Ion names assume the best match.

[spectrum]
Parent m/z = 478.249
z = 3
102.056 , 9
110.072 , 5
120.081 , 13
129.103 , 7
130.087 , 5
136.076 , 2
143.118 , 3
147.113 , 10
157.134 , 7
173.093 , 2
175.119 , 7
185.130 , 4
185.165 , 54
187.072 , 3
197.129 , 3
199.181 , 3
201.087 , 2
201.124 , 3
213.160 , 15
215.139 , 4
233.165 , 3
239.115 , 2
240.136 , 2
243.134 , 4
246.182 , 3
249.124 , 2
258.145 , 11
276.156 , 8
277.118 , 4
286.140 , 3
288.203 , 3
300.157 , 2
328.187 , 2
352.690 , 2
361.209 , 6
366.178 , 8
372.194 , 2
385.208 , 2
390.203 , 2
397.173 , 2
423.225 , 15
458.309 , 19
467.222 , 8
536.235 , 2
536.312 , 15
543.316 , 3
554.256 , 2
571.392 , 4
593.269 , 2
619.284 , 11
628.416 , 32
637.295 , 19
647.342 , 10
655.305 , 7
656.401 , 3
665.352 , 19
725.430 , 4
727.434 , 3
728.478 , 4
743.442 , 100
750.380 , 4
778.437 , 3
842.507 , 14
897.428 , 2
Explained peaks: y1 +K = 147.113; y2 +E = 276.156; y3 +F = 423.225; y4 +L = 536.312; y5 +E = 665.352; y6 +L = 778.437; b3 +DIH = 366.178; b4 +T = 467.222; b5 +S = 554.256; b6 +T = 655.305; b8 +LE = 897.428; y1-H2O = 129.103; y1-NH3 = 130.087; y2-H2O = 258.145; y5-H2O = 647.342; b6-H2O = 637.295; b7-H2O = 750.380; a2 = 201.124; internal-ELF-H2O = 372.194; internal-ELF = 390.203; immonium E = 102.056; immonium H = 110.072; immonium F = 120.081
Candidates, best first:
1) DIHTSTLELFEK, 99%
PTMs: none | Backbone bonds with an ion: 9 of 11 | Residues the ladder does not order: D1-H3

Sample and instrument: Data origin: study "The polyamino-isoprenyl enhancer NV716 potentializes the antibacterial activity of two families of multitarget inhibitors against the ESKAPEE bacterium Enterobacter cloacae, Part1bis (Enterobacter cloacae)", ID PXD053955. The sample was sourced from Enterobacter cloacae. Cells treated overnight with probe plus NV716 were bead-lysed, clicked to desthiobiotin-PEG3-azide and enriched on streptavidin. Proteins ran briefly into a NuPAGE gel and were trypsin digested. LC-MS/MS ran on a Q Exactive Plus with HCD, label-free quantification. Experimental condition: strain: ATCC 23355; material: cell lysate; extract: streptavidin enrichment of click-labelled proteins. Peptides were generated by digestion with trypsin. The spectra were recorded on Q Exactive Plus. Fragments with a clear isotope pattern were recalculated as singly charged ions.